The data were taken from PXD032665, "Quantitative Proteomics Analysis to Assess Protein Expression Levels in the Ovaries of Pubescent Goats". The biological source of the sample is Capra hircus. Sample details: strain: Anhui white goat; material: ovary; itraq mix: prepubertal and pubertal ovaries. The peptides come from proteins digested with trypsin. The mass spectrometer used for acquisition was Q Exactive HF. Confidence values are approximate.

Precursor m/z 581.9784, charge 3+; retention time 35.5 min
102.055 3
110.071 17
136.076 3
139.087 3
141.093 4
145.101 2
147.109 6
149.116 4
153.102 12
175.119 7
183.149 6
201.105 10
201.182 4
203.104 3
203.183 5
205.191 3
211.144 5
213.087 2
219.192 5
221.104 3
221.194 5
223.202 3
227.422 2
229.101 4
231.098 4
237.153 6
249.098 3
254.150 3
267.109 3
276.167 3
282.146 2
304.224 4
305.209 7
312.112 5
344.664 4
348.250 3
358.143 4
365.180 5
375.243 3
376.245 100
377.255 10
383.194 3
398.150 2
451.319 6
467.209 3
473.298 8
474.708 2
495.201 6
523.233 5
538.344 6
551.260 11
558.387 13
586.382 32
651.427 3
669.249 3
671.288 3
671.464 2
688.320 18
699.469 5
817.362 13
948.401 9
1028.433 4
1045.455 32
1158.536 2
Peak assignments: 175.119 y1 | 276.167 y2 | 551.260 y4 | 688.320 y5 | 344.664 y5++ | 817.362 y6 | 948.401 y7 | 474.708 y7++ | 1045.455 y8 | 523.233 y8++ | 1158.536 y9 | 376.245 b1 | 473.298 b2 | 586.382 b3 | 699.469 b4 | 671.288 y5-NH3 | 1028.433 y8-NH3 | 348.250 a1 | 558.387 a3 | 183.149 PL-CO internal | 201.105 PM-CO internal | 203.104 TT internal | 211.144 PL internal | 229.101 PM internal | 249.098 EH-H2O internal | 267.109 EH internal | 312.112 HC(+71.04) internal | 358.143 PME internal | 398.150 MEH internal | 495.201 PMEH internal | 669.249 PMEHC(+71.04) internal | 102.055 immonium E | 110.071 immonium H
Putative peptide: (+304.21)-APLIPMEHC(+71.04)TTR, 75% / anything else, 25%
Neutral mass: 1742.913 Da